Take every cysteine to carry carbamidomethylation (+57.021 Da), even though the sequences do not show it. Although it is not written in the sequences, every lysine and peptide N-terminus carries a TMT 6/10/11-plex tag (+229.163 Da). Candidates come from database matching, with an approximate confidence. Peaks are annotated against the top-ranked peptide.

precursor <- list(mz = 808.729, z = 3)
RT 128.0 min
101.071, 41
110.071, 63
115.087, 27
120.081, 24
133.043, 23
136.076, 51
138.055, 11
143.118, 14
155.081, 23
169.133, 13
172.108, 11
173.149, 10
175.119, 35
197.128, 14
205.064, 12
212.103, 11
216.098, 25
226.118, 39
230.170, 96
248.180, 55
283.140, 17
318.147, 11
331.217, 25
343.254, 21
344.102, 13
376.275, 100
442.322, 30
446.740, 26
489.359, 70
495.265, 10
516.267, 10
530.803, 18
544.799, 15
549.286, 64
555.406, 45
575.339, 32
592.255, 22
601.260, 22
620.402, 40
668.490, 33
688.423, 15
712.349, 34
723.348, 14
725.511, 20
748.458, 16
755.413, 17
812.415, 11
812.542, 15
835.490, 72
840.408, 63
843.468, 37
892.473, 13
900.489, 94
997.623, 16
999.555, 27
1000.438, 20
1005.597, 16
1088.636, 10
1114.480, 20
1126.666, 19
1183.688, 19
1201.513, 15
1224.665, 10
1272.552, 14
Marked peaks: 376.275 [y1], 489.359 [y2], 620.402 [y3], 748.458 [y4], 835.490 [y5], 1005.597 [y7], 549.286 [b3], 712.349 [b4], 840.408 [b5], 1000.438 [b6], 1114.480 [b7], 1201.513 [b8], 1272.552 [b9], 1088.636 [y8-CH4SO], 812.415 [a5], 318.147 [int M[Oxidation]GI], 101.071 [immonium Q], 120.081 [immonium F], 133.043 [immonium C(cam)], 136.076 [immonium Y], 230.170 [whole tag]
Sequences that fit:
#1 FGDYQCNSAM[Oxidation]GISQMLK (99%)
Elemental formula: C98[13C]8H168N24[15N]2O32S3
Explained intensity: 44%
Backbone bonds with an ion: 13 of 16
Protein match: Arginine--tRNA ligase, cytoplasmic (Rars1, Q9D0I9)
Protein's organism: Mus musculus
Neutral mass: 2423.165 Da
Order not fixed by the main ion series: F1-D3, G11-I12

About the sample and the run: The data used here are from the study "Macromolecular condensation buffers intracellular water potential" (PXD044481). Species: Mus musculus. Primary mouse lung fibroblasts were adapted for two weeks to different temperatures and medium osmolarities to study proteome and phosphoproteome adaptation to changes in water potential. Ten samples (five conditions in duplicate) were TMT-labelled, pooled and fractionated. Sample details: material: primary lung fibroblasts; tmt channels: control, hypoosmotic, hyperosmotic, low temperature, high temperature (duplicates) mixed in one run. Protease for the digest: trypsin. For these measurements the instrument was Q Exactive and fragmentation was done by HCD.